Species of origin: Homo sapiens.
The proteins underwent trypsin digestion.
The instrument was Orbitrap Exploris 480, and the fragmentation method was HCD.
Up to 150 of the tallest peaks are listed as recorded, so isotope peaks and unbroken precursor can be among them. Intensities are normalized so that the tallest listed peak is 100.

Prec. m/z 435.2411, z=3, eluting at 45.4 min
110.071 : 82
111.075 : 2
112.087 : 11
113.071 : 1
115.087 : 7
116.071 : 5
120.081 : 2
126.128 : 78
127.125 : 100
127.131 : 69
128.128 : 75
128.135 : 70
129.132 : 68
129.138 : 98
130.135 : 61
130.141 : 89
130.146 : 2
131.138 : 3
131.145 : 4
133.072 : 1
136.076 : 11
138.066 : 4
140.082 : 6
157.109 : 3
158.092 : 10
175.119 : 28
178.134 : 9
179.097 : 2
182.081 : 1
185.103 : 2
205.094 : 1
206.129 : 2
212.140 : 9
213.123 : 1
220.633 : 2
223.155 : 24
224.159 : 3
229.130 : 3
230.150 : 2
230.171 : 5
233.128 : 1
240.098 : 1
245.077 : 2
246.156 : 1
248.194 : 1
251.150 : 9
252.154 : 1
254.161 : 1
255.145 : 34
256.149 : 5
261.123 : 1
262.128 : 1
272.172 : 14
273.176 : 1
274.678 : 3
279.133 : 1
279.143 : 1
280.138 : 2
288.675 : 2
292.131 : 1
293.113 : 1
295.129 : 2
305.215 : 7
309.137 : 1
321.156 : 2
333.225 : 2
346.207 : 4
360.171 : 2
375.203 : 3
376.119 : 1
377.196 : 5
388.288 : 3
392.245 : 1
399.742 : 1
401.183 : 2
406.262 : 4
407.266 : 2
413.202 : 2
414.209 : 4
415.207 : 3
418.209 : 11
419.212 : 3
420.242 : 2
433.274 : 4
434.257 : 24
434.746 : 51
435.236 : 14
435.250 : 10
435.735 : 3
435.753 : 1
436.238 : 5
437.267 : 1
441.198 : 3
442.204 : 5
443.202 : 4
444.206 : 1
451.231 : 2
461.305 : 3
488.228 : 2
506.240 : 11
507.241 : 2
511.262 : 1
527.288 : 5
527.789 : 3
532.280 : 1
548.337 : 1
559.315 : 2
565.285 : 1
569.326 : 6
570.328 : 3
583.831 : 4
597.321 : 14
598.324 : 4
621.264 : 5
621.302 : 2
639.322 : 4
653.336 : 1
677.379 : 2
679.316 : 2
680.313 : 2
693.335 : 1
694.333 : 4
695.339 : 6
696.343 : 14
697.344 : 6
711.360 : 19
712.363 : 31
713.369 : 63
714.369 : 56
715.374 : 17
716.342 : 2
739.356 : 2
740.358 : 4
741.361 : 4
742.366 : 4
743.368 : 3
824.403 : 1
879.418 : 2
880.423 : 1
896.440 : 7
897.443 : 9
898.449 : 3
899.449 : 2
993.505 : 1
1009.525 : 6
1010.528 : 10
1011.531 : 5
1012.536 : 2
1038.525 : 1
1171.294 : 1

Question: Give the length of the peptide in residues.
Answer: The peptide is 8 residues long.

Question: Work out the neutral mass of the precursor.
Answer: Applying (m/z − 1.00728) × 3 yields 1302.701 Da.

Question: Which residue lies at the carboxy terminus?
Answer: R, arginine.

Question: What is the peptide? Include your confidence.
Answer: HLK[TMTpro]DEMAR
ID confidence: secure

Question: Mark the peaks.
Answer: 110.071 immonium H, 111.075 immonium H isotope, 112.087 immonium R-NH3, 126.128 tag reporter, 127.125 tag reporter, 127.131 tag reporter, 128.128 tag reporter, 128.135 tag reporter, 129.132 tag reporter, 129.138 tag reporter, 130.135 tag reporter, 130.141 tag reporter, 130.146 tag reporter, 131.138 tag reporter, 131.145 tag reporter, 157.109 y1-H2O, 158.092 y1-NH3, 175.119 y1, 223.155 a2, 224.159 a2 isotope, 229.130 y2-NH3, 246.156 y2, 251.150 b2, 252.154 b2 isotope, 305.215 cleaved tag, 333.225 b3-H2O++, 360.171 y3-NH3, 376.119 int(DEM), 377.196 y3, 399.742 b4++, 488.228 y4-H2O, 506.240 y4, 507.241 y4 isotope, 527.288 y6++, 527.789 y6++ isotope, 583.831 y7++, 621.264 y5, 677.379 int(K[TMTpro]DE)

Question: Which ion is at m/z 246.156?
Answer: The peak at m/z 246.156 is assigned to y2, which represents the last 2 residues (AR), charge 1+.

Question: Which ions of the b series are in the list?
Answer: b2 and b4.

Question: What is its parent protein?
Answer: Desmin (DES, P17661), residues 376 to 383.

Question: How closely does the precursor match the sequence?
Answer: The error is -1.9 ppm, given a calculated m/z of 435.2419.